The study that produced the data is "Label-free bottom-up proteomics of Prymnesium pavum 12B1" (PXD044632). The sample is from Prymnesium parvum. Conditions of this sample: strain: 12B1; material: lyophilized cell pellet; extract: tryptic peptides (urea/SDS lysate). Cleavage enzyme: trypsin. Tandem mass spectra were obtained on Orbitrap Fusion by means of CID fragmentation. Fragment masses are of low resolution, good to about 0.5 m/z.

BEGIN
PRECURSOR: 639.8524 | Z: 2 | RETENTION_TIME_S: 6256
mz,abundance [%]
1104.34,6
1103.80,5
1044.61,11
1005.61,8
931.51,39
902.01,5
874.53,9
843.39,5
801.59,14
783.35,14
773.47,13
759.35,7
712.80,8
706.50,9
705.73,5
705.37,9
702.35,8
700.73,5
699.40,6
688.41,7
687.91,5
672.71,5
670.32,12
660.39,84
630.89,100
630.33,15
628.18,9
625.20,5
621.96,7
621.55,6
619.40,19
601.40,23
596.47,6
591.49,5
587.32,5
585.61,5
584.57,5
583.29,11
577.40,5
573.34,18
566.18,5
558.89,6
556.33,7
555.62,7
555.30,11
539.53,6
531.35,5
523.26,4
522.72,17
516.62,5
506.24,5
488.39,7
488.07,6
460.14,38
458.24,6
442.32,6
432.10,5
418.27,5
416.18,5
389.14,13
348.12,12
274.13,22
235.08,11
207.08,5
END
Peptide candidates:
1. SFLGTLSLADVR (99%)
Calculated monoisotopic mass: 1277.6980 Da
Precursor mass error: -6.0 ppm
Share of listed intensity explained: 65%
Backbone bonds with an ion: 10 of 11
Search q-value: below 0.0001
Species: Prymnesium parvum
Neutral mass: 1277.690 Da
Order not fixed by the main ion series: V11-R12
Peaks accounted for: 630.89 [prec-H2O 2+] | 660.39 [y6] | 931.51 [y9] | 460.14 [y4] | 601.40 [b6-H2O] | 274.13 [y2] | 619.40 [b6] | 573.34 [y5] | 522.72 [y10 2+] | 773.47 [y7] | 389.14 [y3] | 348.12 [b3] | 555.30 [y5-H2O] | 235.08 [b2] | 1044.61 [y10] | 706.50 [b7] | 874.53 [y8] | 1005.61 [b10] | 488.39 [b5-H2O] | 688.41 [b7-H2O] | 442.32 [y4-H2O] | 596.47 [y11 2+] | 506.24 [b5] | 207.08 [a2]